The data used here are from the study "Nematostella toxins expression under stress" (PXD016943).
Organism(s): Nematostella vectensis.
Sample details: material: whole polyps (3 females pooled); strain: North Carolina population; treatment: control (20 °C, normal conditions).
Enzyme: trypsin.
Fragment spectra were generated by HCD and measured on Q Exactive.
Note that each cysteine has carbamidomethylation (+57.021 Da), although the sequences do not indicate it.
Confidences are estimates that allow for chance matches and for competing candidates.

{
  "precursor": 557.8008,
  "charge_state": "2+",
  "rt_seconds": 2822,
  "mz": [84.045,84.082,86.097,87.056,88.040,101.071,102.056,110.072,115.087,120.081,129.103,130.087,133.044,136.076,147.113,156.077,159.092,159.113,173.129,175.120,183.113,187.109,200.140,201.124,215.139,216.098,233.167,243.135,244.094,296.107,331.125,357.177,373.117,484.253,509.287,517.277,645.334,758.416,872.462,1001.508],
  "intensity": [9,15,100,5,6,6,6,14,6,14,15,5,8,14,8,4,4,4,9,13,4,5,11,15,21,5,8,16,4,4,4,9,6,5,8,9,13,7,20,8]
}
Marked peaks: y1 = 175.120, y4 = 517.277, y5 = 645.334, y6 = 758.416, y7 = 872.462, y8 = 1001.508, b2 = 243.135, b3 = 357.177, a2 = 215.139, internal EN-28 = 216.098, internal EN = 244.094, imm(E-18) = 84.045, imm(L/I) = 86.097, imm(N) = 87.056, imm(D) = 88.040, imm(Q) = 101.071, imm(E) = 102.056
Leading candidate: IENIQNLDR, near certain
Modified residues: none
Molecular formula: C46H79N15O17
Monoisotopic mass: 1113.5778 Da
Precursor mass error: +8.3 ppm
Termini: one end was not made by the enzyme